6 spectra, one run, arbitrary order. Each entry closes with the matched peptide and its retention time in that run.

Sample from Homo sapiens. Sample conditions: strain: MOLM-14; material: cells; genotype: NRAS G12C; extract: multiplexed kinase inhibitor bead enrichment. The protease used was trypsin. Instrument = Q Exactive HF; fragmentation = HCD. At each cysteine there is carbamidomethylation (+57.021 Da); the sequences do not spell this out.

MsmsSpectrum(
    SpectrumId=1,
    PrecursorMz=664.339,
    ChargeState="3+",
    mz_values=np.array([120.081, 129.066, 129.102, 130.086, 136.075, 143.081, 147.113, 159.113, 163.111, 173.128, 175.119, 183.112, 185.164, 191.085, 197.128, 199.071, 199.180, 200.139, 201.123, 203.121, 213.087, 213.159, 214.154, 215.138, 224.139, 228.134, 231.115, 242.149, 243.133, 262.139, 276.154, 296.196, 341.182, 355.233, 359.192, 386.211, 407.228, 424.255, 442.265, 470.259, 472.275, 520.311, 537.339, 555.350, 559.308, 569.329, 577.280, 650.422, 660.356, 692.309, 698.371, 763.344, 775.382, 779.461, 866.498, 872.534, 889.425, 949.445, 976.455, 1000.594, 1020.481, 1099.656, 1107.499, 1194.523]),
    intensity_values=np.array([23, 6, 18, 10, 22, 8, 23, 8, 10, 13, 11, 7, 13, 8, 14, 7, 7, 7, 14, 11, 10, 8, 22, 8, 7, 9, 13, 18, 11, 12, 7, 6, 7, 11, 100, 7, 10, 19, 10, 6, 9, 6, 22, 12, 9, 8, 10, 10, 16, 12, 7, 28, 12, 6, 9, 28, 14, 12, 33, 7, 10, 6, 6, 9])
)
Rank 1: QIISILESMSNDTSLPDK
Estimated confidence: confident, 99%
Marked peaks: y1 +K (147.113) | y2 +D (262.139) | y3 +P (359.192) | y4 +L (472.275) | y5 +S (559.308) | y6 +T (660.356) | y7 +D (775.382) | y8 +N (889.425) | y9 +S (976.455) | y10 +M (1107.499) | y11 +S (1194.523) | b2 +QI (242.149) | b3 +I (355.233) | b4 +S (442.265) | b5 +I (555.350) | y1-H2O (129.102) | y1-NH3 (130.086) | y3-H2O (341.182) | b2-H2O (224.139) | b4-H2O (424.255) | b5-H2O (537.339) | b6-H2O (650.422) | b7-H2O (779.461) | b8-H2O (866.498) | a2 (214.154) | internal IS-CO (173.128) | internal IS-H2O (183.112) | internal IS (201.123) | internal PD (213.087) | internal LE-CO (215.138) | internal LE (243.133)
RT (min): 120.8

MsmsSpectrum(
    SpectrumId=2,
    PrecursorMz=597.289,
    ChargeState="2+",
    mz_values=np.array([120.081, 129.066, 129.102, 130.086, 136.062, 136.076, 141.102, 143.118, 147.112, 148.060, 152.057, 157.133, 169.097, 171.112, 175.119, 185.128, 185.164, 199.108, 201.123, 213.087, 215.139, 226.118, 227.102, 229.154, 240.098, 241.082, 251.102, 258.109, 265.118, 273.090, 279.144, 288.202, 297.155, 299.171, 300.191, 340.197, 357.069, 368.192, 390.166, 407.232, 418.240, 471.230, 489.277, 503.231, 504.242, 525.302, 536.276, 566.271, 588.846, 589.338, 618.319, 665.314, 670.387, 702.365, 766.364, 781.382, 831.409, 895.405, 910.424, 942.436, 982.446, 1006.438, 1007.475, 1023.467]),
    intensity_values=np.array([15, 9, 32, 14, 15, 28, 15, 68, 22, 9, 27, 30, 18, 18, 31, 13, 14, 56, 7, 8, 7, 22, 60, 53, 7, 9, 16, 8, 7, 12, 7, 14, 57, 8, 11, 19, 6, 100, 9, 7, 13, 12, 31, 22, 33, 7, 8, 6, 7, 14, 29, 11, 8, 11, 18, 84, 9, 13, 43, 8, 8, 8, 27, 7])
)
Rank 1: GIQETEEM(ox)LK
Estimated confidence: confident, 99%
Marked peaks: y1 +K (147.112) | y3 +M(ox)L (407.232) | y4 +E (536.276) | y5 +E (665.314) | y6 +T (766.364) | y7 +E (895.405) | y8 +Q (1023.467) | b2 +GI (171.112) | b3 +Q (299.171) | y1-H2O (129.102) | y1-NH3 (130.086) | y6-CH4SO (702.365) | y7-CH4SO (831.409) | y8-NH3 (1006.438) | y8-H2O²⁺ (503.231) | a2 (143.118)
Likely interfering peptide: LAPEYEAAATR (2+, m/z 596.30): y1 (175.119) | b2 (185.128) | y4 (418.240) | y5 (489.277) | y6 (618.319) | y7 (781.382) | y8 (910.424) | y9 (1007.475)
RT (min): 48.9

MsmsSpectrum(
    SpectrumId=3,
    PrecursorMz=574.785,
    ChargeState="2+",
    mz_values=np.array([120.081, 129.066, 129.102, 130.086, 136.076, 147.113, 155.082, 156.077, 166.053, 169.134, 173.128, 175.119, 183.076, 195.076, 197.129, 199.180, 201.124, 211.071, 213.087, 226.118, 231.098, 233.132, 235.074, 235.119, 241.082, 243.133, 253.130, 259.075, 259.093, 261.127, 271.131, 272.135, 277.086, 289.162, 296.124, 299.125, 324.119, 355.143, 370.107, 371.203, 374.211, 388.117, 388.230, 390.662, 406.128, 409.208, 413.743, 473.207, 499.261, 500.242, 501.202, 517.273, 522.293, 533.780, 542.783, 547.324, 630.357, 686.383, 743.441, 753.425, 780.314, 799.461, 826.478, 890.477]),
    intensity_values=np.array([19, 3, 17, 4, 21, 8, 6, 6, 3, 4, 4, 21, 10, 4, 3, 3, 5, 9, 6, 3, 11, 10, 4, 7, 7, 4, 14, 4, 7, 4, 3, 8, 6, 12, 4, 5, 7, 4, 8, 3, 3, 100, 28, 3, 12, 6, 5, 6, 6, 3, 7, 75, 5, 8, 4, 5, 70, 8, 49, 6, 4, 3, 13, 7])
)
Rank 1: EEM(ox)LLEVNR
Estimated confidence: confident, 99%
Marked peaks: y1 +R (175.119) | y2 +N (289.162) | y3 +V (388.230) | y4 +E (517.273) | y5 +L (630.357) | y6 +L (743.441) | y7 +M(ox) (890.477) | b2 +EE (259.093) | b3 +M(ox) (406.128) | y2-NH3 (272.135) | y3-NH3 (371.203) | y4-H2O (499.261) | y4-NH3 (500.242) | y7-CH4SO (826.478) | b2-H2O (241.082) | b3-H2O (388.117) | b4-H2O (501.202) | a2 (231.098) | prec-CH4SO²⁺ (542.783) | internal M(ox)L-CO (233.132) | internal LE (243.133) | internal EM(ox)-H2O (259.075) | internal M(ox)L (261.127) | internal EM(ox) (277.086) | internal M(ox)LL (374.211)
RT (min): 62.8

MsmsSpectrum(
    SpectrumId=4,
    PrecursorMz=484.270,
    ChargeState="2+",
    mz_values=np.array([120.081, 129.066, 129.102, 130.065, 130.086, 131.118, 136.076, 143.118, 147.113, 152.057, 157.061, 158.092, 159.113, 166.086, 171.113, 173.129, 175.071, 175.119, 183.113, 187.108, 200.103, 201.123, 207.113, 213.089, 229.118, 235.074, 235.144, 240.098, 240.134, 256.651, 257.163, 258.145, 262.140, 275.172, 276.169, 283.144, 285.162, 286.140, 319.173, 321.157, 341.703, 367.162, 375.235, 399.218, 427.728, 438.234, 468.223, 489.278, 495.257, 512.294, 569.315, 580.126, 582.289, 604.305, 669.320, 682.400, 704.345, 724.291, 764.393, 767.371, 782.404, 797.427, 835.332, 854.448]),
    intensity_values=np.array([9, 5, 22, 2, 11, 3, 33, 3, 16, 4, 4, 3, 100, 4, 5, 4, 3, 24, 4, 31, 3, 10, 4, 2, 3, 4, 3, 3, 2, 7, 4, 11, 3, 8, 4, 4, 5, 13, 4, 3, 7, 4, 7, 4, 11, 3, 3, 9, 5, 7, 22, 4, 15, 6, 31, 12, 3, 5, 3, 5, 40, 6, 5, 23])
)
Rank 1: IGDLGHVTR
Estimated confidence: confident, 99%
Marked peaks: y1 +R (175.119) | y2 +T (276.169) | y3 +V (375.235) | y4 +H (512.294) | y4²⁺ (256.651) | y5 +G (569.315) | y5²⁺ (285.162) | y6 +L (682.400) | y6²⁺ (341.703) | y7 +D (797.427) | y8 +G (854.448) | y8²⁺ (427.728) | b2 +IG (171.113) | b3 +D (286.140) | y1-NH3 (158.092) | b5-H2O (438.234) | a2 (143.118) | a3 (258.145)
Likely interfering peptide: SDYDGIGSR (2+, m/z 485.22): y3 (319.173) | y5 (489.278) | y6 (604.305) | y7 (767.371)
RT (min): 35.3

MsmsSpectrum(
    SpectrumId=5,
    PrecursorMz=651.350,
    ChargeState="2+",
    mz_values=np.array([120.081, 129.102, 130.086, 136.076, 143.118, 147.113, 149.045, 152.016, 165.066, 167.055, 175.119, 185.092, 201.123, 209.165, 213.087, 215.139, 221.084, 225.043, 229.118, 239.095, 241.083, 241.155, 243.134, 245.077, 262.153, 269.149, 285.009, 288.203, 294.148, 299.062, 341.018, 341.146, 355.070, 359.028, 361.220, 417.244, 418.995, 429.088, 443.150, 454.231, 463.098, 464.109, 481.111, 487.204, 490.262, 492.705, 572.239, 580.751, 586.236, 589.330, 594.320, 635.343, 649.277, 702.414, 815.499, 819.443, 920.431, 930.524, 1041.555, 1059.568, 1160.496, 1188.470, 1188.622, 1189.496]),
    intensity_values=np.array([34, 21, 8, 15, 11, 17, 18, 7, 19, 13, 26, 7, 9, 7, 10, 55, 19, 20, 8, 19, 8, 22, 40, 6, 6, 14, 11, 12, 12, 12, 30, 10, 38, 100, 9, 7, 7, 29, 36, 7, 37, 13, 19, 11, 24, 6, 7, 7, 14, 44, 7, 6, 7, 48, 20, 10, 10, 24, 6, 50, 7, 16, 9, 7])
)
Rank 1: LEEDLLVEVSR
Estimated confidence: confident, 99%
Marked peaks: y1 +R (175.119) | y2 +S (262.153) | y3 +V (361.220) | y4 +E (490.262) | y5 +V (589.330) | y6 +L (702.414) | y7 +L (815.499) | y8 +D (930.524) | y9 +E (1059.568) | y10 +E (1188.622) | b2 +LE (243.134) | b4 +ED (487.204) | y9-H2O (1041.555) | a2 (215.139)
RT (min): 101.2

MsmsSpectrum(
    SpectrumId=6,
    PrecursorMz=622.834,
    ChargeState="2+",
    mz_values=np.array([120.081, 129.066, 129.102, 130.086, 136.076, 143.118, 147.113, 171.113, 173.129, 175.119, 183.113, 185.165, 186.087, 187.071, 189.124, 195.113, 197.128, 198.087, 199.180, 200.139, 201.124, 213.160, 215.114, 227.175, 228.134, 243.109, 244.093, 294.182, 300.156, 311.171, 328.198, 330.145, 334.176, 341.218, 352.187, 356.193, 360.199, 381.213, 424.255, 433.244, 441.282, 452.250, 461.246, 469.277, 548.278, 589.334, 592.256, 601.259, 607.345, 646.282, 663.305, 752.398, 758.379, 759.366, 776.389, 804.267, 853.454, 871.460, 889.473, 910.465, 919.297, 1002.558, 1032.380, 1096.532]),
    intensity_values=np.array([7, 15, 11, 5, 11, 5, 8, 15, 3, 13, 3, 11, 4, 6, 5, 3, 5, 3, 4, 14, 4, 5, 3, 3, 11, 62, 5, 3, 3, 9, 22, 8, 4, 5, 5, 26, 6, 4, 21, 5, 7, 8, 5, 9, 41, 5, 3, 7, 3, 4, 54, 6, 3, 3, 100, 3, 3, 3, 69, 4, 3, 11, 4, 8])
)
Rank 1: GANLLIDSTGQR
Estimated confidence: confident, 99%
Marked peaks: y1 +R (175.119) | y3 +GQ (360.199) | y4 +T (461.246) | y5 +S (548.278) | y6 +D (663.305) | y7 +I (776.389) | y8 +L (889.473) | y9 +L (1002.558) | b2 +GA (129.066) | b3 +N (243.109) | b4 +L (356.193) | b5 +L (469.277) | y6-NH3 (646.282) | y7-H2O (758.379) | y7-NH3 (759.366) | y8-H2O (871.460) | b5-NH3 (452.250) | a3 (215.114) | a4 (328.198) | a5 (441.282) | internal AN (186.087) | internal LL-CO (199.180) | internal NL-CO (200.139) | internal LL (227.175) | internal NL (228.134) | internal NLL (341.218)
RT (min): 67.5